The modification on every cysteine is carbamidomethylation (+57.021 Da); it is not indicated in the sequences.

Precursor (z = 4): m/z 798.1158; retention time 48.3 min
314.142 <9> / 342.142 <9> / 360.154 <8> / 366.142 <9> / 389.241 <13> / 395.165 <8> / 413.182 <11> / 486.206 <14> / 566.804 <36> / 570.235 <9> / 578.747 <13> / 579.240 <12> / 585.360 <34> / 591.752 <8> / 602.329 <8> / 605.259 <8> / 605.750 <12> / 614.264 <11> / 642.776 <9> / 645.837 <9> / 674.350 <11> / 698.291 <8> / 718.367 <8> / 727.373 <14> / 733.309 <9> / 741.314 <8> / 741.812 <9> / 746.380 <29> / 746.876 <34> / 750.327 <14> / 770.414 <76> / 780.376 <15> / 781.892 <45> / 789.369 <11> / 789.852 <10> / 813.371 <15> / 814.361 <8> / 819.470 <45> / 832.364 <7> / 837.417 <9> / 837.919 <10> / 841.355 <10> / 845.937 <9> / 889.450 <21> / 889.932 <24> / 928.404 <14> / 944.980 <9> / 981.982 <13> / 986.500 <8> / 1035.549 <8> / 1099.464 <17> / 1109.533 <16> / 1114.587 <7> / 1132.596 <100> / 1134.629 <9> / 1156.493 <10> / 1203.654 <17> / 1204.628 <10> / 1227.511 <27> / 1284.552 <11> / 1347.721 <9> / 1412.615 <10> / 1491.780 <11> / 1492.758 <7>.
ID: GSGFGHNGVDGNGAGQSQAGSGSAPSEPHPVLEK - 99%
Calculated mass: 3188.4507 Da
Cleavages seen: 18 of 33
Fragment ions: 389.24 = y3, 585.36 = y5, 819.47 = y7, 1035.55 = y9, 1132.60 = y10, 566.80 = y10 2+, 1203.65 = y11, 602.33 = y11 2+, 645.84 = y12 2+, 1347.72 = y13, 674.35 = y13 2+, 1491.78 = y15, 746.38 = y15 2+, 781.89 = y16 2+, 845.94 = y17 2+, 889.45 = y18 2+, 981.98 = y20 2+, 813.37 = b9, 928.40 = b10, 1099.46 = b12, 1156.49 = b13, 578.75 = b13 2+, 1227.51 = b14, 614.26 = b14 2+, 1284.55 = b15, 642.78 = b15 2+, 1412.62 = b16, 750.33 = b17 2+, 814.36 = b18 2+, 1114.59 = y10-H2O, 837.42 = y17-NH3 2+, 944.98 = y19-NH3 2+, 570.24 = b13-NH3 2+, 605.26 = b14-H2O 2+, 605.75 = b14-NH3 2+, 698.29 = b16-NH3 2+, 741.31 = b17-H2O 2+, 741.81 = b17-NH3 2+, 841.36 = b19-NH3 2+, 746.88 = y15 2+ 13C, 837.92 = y17-NH3 2+ 13C

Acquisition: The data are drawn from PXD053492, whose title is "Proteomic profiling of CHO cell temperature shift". The specimen is from Cricetulus griseus. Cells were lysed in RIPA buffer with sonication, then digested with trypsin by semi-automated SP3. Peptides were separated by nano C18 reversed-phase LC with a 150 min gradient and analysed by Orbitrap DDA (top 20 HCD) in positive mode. Sample conditions: strain: CHO-K1 (monoclonal antibody producing); material: cells; medium: SFM-II; treatment: temperature shift to 31 °C. The enzyme used for digestion was trypsin. The mass spectrometer used was Orbitrap Eclipse, with HCD as the fragmentation method.